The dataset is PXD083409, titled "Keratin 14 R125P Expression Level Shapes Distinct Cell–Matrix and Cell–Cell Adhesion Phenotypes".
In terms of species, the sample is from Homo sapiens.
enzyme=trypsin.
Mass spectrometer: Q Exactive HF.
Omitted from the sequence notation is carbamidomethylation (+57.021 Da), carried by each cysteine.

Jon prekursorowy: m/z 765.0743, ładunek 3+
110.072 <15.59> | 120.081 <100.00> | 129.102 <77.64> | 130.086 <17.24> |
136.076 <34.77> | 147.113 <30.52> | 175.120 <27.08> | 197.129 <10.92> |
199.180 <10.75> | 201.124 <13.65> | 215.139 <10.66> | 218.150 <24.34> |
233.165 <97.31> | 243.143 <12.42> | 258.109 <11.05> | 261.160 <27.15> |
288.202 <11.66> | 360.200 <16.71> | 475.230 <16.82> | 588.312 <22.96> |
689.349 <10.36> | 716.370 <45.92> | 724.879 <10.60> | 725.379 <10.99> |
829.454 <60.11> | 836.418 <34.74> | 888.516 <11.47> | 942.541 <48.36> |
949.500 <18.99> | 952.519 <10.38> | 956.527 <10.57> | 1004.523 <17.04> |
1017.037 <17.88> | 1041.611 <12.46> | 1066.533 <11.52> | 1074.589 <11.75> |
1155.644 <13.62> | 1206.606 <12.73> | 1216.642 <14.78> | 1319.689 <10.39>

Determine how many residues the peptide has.
The peptide has 19 residues.

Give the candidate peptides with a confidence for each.
FIEQEKAKLEQLFQDEVAK [almost certain, 99%]

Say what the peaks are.
y1 at 147.113 | y2 at 218.150 | y6 at 689.349 | y7 at 836.418 | y8 at 949.500 | y10 at 1206.606 | y11 at 1319.689 | y16++ at 952.519 | y17++ at 1017.037 | b2 at 261.160 | y1-H2O at 129.102 | y1-NH3 at 130.086 | y2-NH3 at 201.124 | b8-H2O at 956.527 | a2 at 233.165 | internal EQ at 258.109 | imm(F) at 120.081

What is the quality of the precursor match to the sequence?
A theoretical m/z of 765.0740 puts the error at +0.4 ppm.

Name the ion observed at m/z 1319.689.
The peak at m/z 1319.689 is assigned to y11, which represents the last 11 residues (LEQLFQDEVAK), charge 1+.